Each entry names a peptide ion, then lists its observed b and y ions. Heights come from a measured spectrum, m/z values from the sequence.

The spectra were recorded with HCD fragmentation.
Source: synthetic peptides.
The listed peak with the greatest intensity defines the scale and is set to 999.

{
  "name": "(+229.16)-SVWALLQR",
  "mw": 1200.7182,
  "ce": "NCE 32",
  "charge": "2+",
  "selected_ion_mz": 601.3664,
  "peaks": {"175.119": [559, "y1"], "303.178": [50, "y2"], "317.202": [230, "b1"], "416.271": [260, "b2"], "529.346": [50, "y4"], "600.383": [130, "y5"], "602.350": [170, "b3"], "673.387": [539, "b4"], "786.471": [999, "b5"], "885.531": [200, "y7"], "899.555": [370, "b6"], "1027.614": [190, "b7"]}
}

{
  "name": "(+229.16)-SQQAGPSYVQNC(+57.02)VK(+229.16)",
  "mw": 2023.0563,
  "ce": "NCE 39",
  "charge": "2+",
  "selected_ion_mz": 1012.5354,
  "peaks": {"317.202": [509, "b1"], "376.276": [979, "y1"], "445.261": [649, "b2"], "475.344": [320, "y2"], "573.319": [999, "b3"], "635.375": [340, "y3"], "644.357": [669, "b4"], "701.378": [500, "b5"], "749.418": [380, "y4"], "798.431": [40, "b6"], "877.476": [330, "y5"], "885.463": [230, "b7"], "976.545": [180, "y6"], "1048.526": [260, "b8"], "1139.608": [80, "y7"], "1147.594": [190, "b9"], "1226.640": [40, "y8"], "1275.653": [90, "b10"], "1323.693": [120, "y9"], "1380.714": [170, "y10"], "1389.696": [50, "b11"], "1451.751": [90, "y11"], "1549.727": [20, "b12"], "1579.810": [10, "y12"], "1648.795": [10, "b13"]}
}

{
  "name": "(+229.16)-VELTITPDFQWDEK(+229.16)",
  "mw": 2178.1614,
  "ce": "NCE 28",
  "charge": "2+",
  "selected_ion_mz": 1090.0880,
  "peaks": {"329.239": [460, "b1"], "376.276": [390, "y1"], "458.281": [549, "b2"], "505.318": [969, "y2"], "571.365": [519, "b3"], "620.345": [180, "y3"], "647.319": [30, "y8²⁺"], "672.413": [599, "b4"], "697.843": [30, "y9²⁺"], "785.497": [809, "b5"], "806.425": [170, "y4"], "886.545": [999, "b6"], "925.972": [10, "y13²⁺"], "934.483": [60, "y5"], "1098.624": [280, "b8"], "1196.578": [20, "y7"], "1245.693": [30, "b9"], "1293.631": [490, "y8"], "1373.751": [30, "b10"], "1394.679": [260, "y9"], "1507.763": [70, "y10"], "1559.831": [10, "b11"], "1608.811": [50, "y11"], "1674.858": [40, "b12"], "1721.895": [20, "y12"]}
}

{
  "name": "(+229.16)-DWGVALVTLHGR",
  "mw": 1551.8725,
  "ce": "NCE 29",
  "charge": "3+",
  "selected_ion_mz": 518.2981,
  "peaks": {"175.119": [60, "y1"], "185.103": [70, "y3²⁺"], "232.140": [100, "y2"], "292.169": [220, "y5²⁺"], "341.703": [180, "y6²⁺"], "369.199": [320, "y3"], "398.245": [120, "y7²⁺"], "433.764": [90, "y8²⁺"], "482.283": [270, "y4"], "483.298": [60, "y9²⁺"], "583.331": [999, "y5"], "588.298": [390, "b3"], "682.399": [589, "y6"], "687.366": [539, "b4"], "758.403": [919, "b5"], "795.484": [210, "y7"], "866.521": [160, "y8"], "871.488": [569, "b6"], "970.556": [60, "b7"], "1071.604": [20, "b8"]}
}

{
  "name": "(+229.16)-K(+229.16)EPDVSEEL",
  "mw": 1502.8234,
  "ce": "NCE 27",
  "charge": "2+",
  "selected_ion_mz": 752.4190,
  "peaks": {"132.102": [10, "y1"], "261.145": [20, "y2"], "464.779": [679, "b4²⁺"], "477.219": [10, "y4"], "514.313": [180, "b5²⁺"], "557.829": [140, "b6²⁺"], "576.288": [10, "y5"], "587.428": [40, "b1"], "622.350": [480, "b7²⁺"], "686.872": [999, "b8²⁺"], "716.471": [120, "b2"], "788.367": [70, "y7"], "917.410": [20, "y8"], "928.550": [30, "b4"], "1027.619": [30, "b5"], "1114.651": [20, "b6"], "1243.693": [30, "b7"]}
}

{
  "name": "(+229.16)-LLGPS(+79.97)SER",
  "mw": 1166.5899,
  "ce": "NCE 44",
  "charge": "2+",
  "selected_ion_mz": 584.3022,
  "peaks": {"175.119": [999, "y1"], "304.162": [60, "y2"], "343.254": [779, "b1"], "391.194": [100, "y3"], "456.338": [390, "b2"], "513.360": [549, "b3"]}
}

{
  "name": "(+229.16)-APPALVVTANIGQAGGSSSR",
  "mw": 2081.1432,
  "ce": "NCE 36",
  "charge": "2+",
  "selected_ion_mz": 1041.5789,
  "peaks": {"175.119": [80, "y1"], "262.151": [30, "y2"], "301.207": [999, "b1"], "349.183": [30, "y3"], "398.260": [180, "b2"], "436.215": [20, "y4"], "493.237": [40, "y5"], "550.258": [100, "y6"], "566.350": [170, "b4"], "621.295": [110, "y7"], "679.434": [240, "b5"], "749.354": [40, "y8"], "778.502": [190, "b6"], "806.375": [340, "y9"], "842.952": [20, "y18²⁺"], "877.571": [110, "b7"], "891.479": [859, "y19²⁺"], "919.459": [160, "y10"], "978.619": [50, "b8"], "1033.502": [250, "y11"], "1049.656": [40, "b9"], "1104.539": [330, "y12"], "1163.699": [60, "b10"], "1205.587": [729, "y13"], "1276.783": [20, "b11"], "1304.655": [799, "y14"], "1333.804": [10, "b12"], "1403.724": [480, "y15"], "1516.808": [210, "y16"], "1587.845": [140, "y17"], "1684.898": [300, "y18"], "1781.950": [549, "y19"]}
}

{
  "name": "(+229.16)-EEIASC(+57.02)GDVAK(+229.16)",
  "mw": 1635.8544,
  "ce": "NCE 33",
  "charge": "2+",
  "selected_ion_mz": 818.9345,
  "peaks": {"359.213": [468, "b1"], "376.276": [619, "y1"], "447.313": [493, "y2"], "488.255": [999, "b2"], "546.381": [885, "y3"], "601.339": [670, "b3"], "661.408": [89, "y4"], "672.377": [582, "b4"], "718.430": [266, "y5"], "759.409": [240, "b5"], "878.460": [240, "y6"], "919.439": [114, "b6"], "965.492": [468, "y7"], "976.461": [51, "b7"], "1036.529": [468, "y8"], "1091.488": [670, "b8"], "1149.614": [240, "y9"], "1190.556": [177, "b9"], "1261.593": [202, "b10"], "1278.656": [177, "y10"]}
}

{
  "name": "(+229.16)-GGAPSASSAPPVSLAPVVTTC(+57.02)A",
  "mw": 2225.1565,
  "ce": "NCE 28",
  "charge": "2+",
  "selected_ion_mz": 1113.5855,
  "peaks": {"250.086": [180, "y2"], "351.133": [100, "y3"], "415.250": [80, "b3"], "452.181": [90, "y4"], "551.249": [100, "y5"], "670.372": [40, "b6"], "747.371": [400, "y7"], "757.404": [30, "b7"], "818.408": [110, "y8"], "844.436": [110, "b8"], "915.473": [999, "b9"], "1012.526": [30, "b10"], "1018.524": [20, "y10"], "1208.647": [140, "b12"], "1295.679": [90, "b13"], "1311.698": [290, "y13"], "1408.763": [220, "b14"], "1479.800": [579, "b15"], "1675.922": [40, "b17"], "1774.990": [30, "b18"]}
}

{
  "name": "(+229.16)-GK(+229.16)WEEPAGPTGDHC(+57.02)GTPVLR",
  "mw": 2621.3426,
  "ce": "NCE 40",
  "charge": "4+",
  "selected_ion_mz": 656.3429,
  "peaks": {"175.119": [579, "y1"], "242.666": [12, "y4²⁺"], "287.192": [37, "b1"], "288.203": [86, "y2"], "322.728": [62, "b2²⁺"], "387.271": [37, "y3"], "415.768": [74, "b3²⁺"], "470.245": [160, "y8²⁺"], "480.289": [456, "b4²⁺"], "484.324": [456, "y4"], "544.811": [938, "b5²⁺"], "556.269": [49, "y10²⁺"], "585.372": [86, "y5"], "593.337": [382, "b6²⁺"], "607.649": [123, "b13³⁺"], "628.856": [469, "b7²⁺"], "642.393": [715, "y6"], "644.450": [25, "b2"], "655.320": [74, "y12²⁺"], "657.366": [814, "b8²⁺"], "660.993": [25, "b14³⁺"], "680.000": [49, "b15³⁺"], "683.830": [74, "y13²⁺"], "705.893": [37, "b9²⁺"], "713.682": [25, "b16³⁺"], "719.349": [25, "y14²⁺"], "756.417": [99, "b10²⁺"], "767.875": [49, "y15²⁺"], "784.927": [74, "b11²⁺"], "802.424": [999, "y7"], "830.529": [25, "b3"], "842.441": [629, "b12²⁺"], "939.483": [259, "y8"], "959.571": [111, "b4"], "1054.510": [86, "y9"], "1088.614": [210, "b5"], "1111.531": [111, "y10"], "1185.667": [25, "b6"], "1212.579": [86, "y11"], "1256.704": [62, "b7"], "1309.632": [37, "y12"], "1313.725": [74, "b8"], "1366.653": [49, "y13"], "1437.690": [25, "y14"], "1534.743": [12, "y15"]}
}

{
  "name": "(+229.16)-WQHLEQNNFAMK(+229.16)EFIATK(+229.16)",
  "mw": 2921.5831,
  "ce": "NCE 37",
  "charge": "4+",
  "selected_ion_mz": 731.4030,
  "peaks": {"341.187": [999, "b3²⁺"], "376.276": [360, "y1"], "397.729": [320, "b4²⁺"], "416.250": [150, "b1"], "462.250": [609, "b5²⁺"], "477.323": [390, "y2"], "526.280": [360, "b6²⁺"], "544.308": [819, "b2"], "548.361": [729, "y3"], "583.301": [280, "b7²⁺"], "640.323": [330, "b8²⁺"], "647.910": [230, "y7²⁺"], "661.445": [300, "y4"], "681.367": [829, "b3"], "705.700": [40, "b13³⁺"], "713.431": [400, "y8²⁺"], "748.949": [679, "y9²⁺"], "794.451": [210, "b4"], "808.513": [210, "y5"], "822.483": [350, "y10²⁺"], "836.454": [70, "y17³⁺"], "879.505": [240, "y11²⁺"], "923.494": [210, "b5"], "936.526": [240, "y12²⁺"], "937.556": [220, "y6"], "1000.556": [120, "y13²⁺"], "1051.552": [30, "b6"], "1065.077": [110, "y14²⁺"]}
}

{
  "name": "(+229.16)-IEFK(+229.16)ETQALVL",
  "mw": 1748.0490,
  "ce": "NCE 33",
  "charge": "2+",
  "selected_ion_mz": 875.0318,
  "peaks": {"231.170": [20, "y2"], "343.254": [50, "b1"], "472.297": [40, "b2"], "553.337": [60, "b5²⁺"], "603.860": [50, "b6²⁺"], "619.365": [10, "b3"], "667.890": [250, "b7²⁺"], "703.408": [659, "b8²⁺"], "703.908": [320, "y10²⁺"], "759.950": [999, "b9²⁺"], "809.484": [679, "b10²⁺"], "1105.666": [10, "b5"], "1277.767": [10, "y9"], "1405.809": [10, "b8"], "1406.809": [20, "y10"]}
}

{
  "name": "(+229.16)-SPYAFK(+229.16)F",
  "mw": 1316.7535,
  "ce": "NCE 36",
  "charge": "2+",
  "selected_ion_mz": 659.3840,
  "peaks": {"166.086": [60, "y1"], "317.202": [669, "b1"], "414.255": [20, "b2"], "501.287": [30, "y6²⁺"], "523.344": [290, "y2"], "576.845": [180, "b6²⁺"], "577.318": [180, "b3"], "648.355": [260, "b4"], "670.413": [290, "y3"], "741.450": [290, "y4"], "795.424": [170, "b5"], "904.513": [140, "y5"], "1001.566": [999, "y6"]}
}

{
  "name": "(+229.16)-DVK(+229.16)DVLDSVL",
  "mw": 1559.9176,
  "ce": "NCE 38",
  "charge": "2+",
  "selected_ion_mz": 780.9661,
  "peaks": {"231.170": [40, "y2"], "345.197": [100, "b1"], "444.266": [30, "b2"], "508.313": [210, "b5²⁺"], "564.855": [150, "b6²⁺"], "622.369": [999, "b7²⁺"], "645.382": [10, "y6"], "665.885": [420, "b8²⁺"], "715.419": [90, "b9²⁺"], "916.550": [40, "b4"], "1015.619": [20, "b5"], "1128.703": [10, "b6"], "1216.735": [10, "y9"], "1243.730": [30, "b7"], "1330.762": [10, "b8"]}
}